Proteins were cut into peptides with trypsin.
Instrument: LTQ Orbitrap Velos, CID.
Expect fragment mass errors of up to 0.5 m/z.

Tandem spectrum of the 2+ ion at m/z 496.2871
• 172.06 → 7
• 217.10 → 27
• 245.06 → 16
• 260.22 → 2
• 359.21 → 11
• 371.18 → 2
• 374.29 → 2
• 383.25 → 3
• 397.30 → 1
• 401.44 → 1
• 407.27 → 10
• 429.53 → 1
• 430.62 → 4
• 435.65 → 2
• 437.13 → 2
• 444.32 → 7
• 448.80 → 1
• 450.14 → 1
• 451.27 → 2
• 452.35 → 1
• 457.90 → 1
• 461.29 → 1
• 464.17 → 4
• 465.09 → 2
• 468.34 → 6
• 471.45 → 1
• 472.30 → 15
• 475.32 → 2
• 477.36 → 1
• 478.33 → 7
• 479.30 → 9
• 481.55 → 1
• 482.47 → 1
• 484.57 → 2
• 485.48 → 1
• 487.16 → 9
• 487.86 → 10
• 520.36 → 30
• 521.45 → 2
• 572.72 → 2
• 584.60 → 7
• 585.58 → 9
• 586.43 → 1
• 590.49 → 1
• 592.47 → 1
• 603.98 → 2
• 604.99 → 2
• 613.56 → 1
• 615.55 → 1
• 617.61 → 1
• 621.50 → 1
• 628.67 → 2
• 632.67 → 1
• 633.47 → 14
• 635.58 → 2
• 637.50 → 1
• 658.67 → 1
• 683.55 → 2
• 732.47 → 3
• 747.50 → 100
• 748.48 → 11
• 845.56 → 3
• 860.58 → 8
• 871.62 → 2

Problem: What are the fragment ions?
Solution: y2 at 260.22; y3 at 407.27; y4 at 520.36; y5 at 633.47; y6 at 747.50; y6++ at 374.29; y7 at 860.58; b2 at 245.06; b3 at 359.21; b4 at 472.30; b5 at 585.58; b6 at 732.47; b7 at 845.56; a2 at 217.10; a4 at 444.32; precursor-H2O++ at 487.16; y4 isotope at 521.45; b5 isotope at 586.43; y6 isotope at 748.48

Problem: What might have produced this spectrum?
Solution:
1) MINILM[+15.9949]IK (secure)

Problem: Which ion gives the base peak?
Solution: Assignment for m/z 747.50: y6, i.e. the last 6 residues (NILMIK), charge 1+.

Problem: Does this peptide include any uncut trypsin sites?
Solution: Count: 0.

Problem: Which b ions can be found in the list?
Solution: b2, b3, b4, b5, b6 and b7.